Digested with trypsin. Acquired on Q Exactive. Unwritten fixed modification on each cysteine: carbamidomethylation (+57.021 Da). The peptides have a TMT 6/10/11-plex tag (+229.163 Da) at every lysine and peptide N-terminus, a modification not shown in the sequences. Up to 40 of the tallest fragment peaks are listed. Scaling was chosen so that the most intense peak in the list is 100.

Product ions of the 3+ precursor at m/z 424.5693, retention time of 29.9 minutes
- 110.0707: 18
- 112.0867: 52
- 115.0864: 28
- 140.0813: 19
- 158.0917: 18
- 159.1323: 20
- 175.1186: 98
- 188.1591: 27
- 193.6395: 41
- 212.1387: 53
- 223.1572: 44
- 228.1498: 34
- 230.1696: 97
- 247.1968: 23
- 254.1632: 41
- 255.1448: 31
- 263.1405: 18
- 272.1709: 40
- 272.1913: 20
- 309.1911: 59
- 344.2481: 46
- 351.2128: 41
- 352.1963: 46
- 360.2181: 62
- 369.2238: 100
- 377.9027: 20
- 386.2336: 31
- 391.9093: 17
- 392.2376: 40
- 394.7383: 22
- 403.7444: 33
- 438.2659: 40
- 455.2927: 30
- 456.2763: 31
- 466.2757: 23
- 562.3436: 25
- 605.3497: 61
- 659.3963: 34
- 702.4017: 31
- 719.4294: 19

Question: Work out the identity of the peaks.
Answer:
y1 175.12
y2 272.17
y3 369.22
y4 466.28
b1 2+ 193.64
y1-NH3 158.09
y2-NH3 255.14
y3-H2O 351.21
y3-NH3 352.20
precursor-H3PO4 3+ 391.91
immonium R-NH3 112.09
intact tag 230.17

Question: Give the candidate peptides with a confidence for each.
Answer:
1) RPRS[Phospho]PPPR 99%

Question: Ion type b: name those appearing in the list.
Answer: b1.

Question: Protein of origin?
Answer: Prickle planar cell polarity protein 3 (PRICKLE3, O43900), residues 499 to 506.

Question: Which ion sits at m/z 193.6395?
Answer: m/z 193.6395 corresponds to b1 2+, i.e. the first residue (R), charge 2+.

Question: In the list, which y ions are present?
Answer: y1, y2, y3 and y4.